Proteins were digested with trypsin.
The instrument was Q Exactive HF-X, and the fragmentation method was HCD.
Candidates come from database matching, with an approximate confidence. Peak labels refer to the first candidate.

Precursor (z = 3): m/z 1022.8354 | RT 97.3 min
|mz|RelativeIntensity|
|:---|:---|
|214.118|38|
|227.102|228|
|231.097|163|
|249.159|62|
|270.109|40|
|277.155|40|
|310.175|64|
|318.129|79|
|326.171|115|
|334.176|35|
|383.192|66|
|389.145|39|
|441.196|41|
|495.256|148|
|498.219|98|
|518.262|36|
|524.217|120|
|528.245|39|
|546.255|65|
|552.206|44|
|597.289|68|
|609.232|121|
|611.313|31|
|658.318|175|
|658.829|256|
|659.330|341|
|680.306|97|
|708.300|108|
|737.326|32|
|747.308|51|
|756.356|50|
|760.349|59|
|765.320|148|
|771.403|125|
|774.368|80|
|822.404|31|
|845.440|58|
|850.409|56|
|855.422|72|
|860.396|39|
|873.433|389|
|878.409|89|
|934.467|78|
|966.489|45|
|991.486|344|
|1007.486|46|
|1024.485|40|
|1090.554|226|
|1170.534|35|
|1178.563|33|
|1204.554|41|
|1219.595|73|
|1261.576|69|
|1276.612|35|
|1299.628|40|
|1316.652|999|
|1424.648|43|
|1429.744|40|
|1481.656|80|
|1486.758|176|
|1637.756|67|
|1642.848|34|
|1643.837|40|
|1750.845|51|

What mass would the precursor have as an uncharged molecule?
In daltons, 3065.484, from (m/z − 1.00728) × 3.

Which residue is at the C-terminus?
K, lysine.

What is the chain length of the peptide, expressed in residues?
Residue count: 28.

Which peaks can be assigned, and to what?
1316.652 = y_11, 873.433 = b_8, 991.486 = y_8, 659.330 = y_11++ iso1, 658.829 = y_11++, 227.102 = int. PE, 1090.554 = y_9, 1486.758 = y_13, 658.318 = y_5, 495.256 = y_4, 771.403 = y_6, 609.232 = int. PSM[+15.9949]GYG, 326.171 = int. PDL, 1481.656 = b_14, 774.368 = b_7, 934.467 = y_7, 1219.595 = y_10, 855.422 = b_8-H2O, 1261.576 = b_12, 1637.756 = b_16, 383.192 = int. IGPD, 546.255 = b_5, 310.175 = y_2, 249.159 = a_2, 845.440 = a_8, 1750.845 = b_17, 756.356 = b_7-H2O, 1424.648 = b_13, 1204.554 = b_11, 441.196 = int. PDLD, 1429.744 = y_12, 1299.628 = y_11-NH3, 277.155 = b_2, 270.109 = int. GPD, 1643.837 = y_15 iso1, 528.245 = b_5-H2O, 389.145 = int. PSM[+15.9949]G, 214.118 = int. GVG, 518.262 = a_5, 334.176 = b_3, 1642.848 = y_15

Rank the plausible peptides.
1. YIGPDLDVPSM[+15.9949]GYGVGLPEVGYLYGQYK	0.99

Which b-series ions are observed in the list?
b2, b3, b5, b7, b8, b11, b12, b13, b14, b16 and b17.

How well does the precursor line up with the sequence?
The deviation from the calculated m/z of 1022.8317 is +3.6 ppm.

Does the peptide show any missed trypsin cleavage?
No missed sites.

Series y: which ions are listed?
y2, y4, y5, y6, y7, y8, y9, y10, y11, y12, y13 and y15.